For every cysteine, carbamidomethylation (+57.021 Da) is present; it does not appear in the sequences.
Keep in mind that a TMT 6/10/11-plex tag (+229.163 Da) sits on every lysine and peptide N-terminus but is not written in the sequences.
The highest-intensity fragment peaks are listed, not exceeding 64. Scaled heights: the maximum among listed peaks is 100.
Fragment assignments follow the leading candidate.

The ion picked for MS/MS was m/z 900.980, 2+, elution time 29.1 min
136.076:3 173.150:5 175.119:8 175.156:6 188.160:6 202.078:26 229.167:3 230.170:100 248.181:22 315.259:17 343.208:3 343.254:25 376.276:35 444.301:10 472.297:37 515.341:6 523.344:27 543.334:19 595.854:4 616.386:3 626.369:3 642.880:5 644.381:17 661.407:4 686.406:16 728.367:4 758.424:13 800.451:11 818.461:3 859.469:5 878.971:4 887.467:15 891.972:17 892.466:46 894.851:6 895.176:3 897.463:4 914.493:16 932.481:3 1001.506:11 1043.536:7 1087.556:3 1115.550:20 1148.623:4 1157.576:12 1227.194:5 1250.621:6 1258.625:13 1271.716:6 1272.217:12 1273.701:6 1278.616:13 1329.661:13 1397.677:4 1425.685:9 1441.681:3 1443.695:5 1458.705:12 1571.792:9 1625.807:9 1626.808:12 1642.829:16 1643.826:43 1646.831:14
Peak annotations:
* 376.276 = y1
* 523.344 = y2
* 686.406 = y3
* 800.451 = y4
* 914.493 = y5
* 1043.536 = y6
* 1157.576 = y7
* 1258.625 = y8
* 1329.661 = y9
* 1458.705 = y10
* 343.254 = b1
* 472.297 = b2
* 543.334 = b3
* 644.381 = b4
* 758.424 = b5
* 887.467 = b6
* 1001.506 = b7
* 1115.550 = b8
* 1278.616 = b9
* 1425.685 = b10
* 897.463 = y5-NH3
* 1441.681 = y10-NH3
* 626.369 = b4-H2O
* 315.259 = a1
* 444.301 = a2
* 515.341 = a3
* 616.386 = a4
* 859.469 = a6
* 1087.556 = a8
* 1250.621 = a9
* 891.972 = prec-H2O^2
* 892.466 = prec-NH3^2
* 136.076 = imm Y
* 230.170 = whole tag
Sequence: LEATNENNYFK
Certainty: firm, 99%
Molecular formula: C75[13C]8H127N17[15N]2O25
Explained intensity: 69%
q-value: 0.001
Measured neutral mass: 1799.945 Da
Residues the ladder does not order: none

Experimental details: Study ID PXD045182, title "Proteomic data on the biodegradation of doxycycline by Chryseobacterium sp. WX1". The sample was prepared from Chryseobacterium sp. P567. Conditions of this sample: strain: WX1; material: cells; time: 24 h; medium: doxycycline degradation medium. Peptides were generated by digestion with trypsin. MS/MS on Orbitrap Exploris 480, fragmentation by HCD.